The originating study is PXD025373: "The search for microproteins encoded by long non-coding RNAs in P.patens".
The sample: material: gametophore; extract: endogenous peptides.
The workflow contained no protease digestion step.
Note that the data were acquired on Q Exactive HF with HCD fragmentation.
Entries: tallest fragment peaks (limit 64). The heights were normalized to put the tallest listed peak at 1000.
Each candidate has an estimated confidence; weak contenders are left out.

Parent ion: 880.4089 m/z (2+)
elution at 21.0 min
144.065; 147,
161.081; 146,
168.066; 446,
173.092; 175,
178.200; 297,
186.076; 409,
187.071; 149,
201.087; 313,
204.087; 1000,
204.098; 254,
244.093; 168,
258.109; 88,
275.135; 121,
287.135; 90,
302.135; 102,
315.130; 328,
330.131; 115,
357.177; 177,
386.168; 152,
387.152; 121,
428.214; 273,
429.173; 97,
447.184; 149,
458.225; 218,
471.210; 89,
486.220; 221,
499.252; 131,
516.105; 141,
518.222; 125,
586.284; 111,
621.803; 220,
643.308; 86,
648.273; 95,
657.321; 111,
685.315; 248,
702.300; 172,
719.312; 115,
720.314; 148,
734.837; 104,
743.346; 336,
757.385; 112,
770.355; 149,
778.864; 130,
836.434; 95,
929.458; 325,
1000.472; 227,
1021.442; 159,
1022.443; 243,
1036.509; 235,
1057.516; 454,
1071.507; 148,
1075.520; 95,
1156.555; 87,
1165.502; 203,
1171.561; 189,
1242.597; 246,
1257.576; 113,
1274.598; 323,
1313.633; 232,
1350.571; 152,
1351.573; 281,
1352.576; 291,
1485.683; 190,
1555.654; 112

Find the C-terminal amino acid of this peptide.
N = asparagine.

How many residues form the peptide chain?
It has 18 residues.

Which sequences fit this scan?
AEEGVTDKVQNAAGDAAN (99%)

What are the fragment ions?
173.09 -> a2; 187.07 -> y2-NH3; 201.09 -> b2; 204.10 -> y2; 244.09 -> internal AGD; 258.11 -> y3-NH3; 275.14 -> y3; 302.14 -> a3; 315.13 -> internal AAGD; 330.13 -> b3; 387.15 -> b4; 429.17 -> y5-H2O; 447.18 -> y5; 458.23 -> a5; 486.22 -> b5; 518.22 -> y6; 586.28 -> b11++; 621.80 -> b12++; 657.32 -> b13++; 702.30 -> b7; 734.84 -> b15-NH3++; 743.35 -> b15++; 770.36 -> b16-NH3++; 778.86 -> b16++; 929.46 -> b9; 1057.52 -> b10; 1171.56 -> b11; 1242.60 -> b12; 1257.58 -> y13-NH3; 1274.60 -> y13; 1313.63 -> b13; 1485.68 -> b15

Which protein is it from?
Uncharacterized protein (LOC112279818, A9S7Z5), residues 66 to 83.

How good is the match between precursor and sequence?
The m/z calculates to 880.4083, so the error is +0.7 ppm.